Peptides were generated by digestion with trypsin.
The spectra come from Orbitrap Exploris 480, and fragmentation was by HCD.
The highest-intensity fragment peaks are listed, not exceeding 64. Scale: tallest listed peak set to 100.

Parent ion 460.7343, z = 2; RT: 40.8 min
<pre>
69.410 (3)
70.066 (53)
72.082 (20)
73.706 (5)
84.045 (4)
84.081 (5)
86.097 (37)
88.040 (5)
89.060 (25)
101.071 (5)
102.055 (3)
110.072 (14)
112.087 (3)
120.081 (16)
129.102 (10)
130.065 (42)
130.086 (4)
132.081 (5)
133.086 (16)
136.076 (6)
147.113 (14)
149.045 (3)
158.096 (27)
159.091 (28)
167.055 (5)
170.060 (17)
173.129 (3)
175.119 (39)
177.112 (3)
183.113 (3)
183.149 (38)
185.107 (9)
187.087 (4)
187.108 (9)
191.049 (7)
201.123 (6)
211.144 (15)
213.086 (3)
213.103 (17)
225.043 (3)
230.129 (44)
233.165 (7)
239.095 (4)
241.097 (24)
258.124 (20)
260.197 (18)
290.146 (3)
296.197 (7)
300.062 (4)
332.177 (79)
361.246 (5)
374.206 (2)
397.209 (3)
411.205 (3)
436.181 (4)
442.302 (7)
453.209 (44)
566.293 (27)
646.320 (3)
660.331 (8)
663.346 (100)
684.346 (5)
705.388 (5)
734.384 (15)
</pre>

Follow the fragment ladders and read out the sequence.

With a charge of 2+, the precursor at m/z 460.7343 amounts to 919.454 Da as a neutral molecule.

y series, reading in from the C-terminus, initial value water plus a proton (19.018):
y1 175.119: +156.101 = R
y2 290.146: +115.027 = D
y3 453.209: +163.063 = Y
y4 566.293: +113.084 = L/I
y5 663.346: +97.053 = P
y6 734.384: +71.038 = A
Remaining mass between the last y ion and MH+: 186.08 = W

Matched peptide: WAPIYDR. Calculated mass: 919.455 Da. The masses do not tell L from I, so that choice is not read from the ladders.

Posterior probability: 0.99
Identified fragments: imm P at 70.066, imm L/I at 86.097, imm D at 88.040, imm R-17 at 112.087, imm Y at 136.076, imm W at 159.091, y1 at 175.119, internal PI-28 at 183.149, internal PI at 211.144, a2 at 230.129, b2 at 258.124, y2 at 290.146, y5^2 at 332.177, internal PIY at 374.206, y3-17 at 436.181, y3 at 453.209, y4 at 566.293, y5-17 at 646.320, y5 at 663.346, y6 at 734.384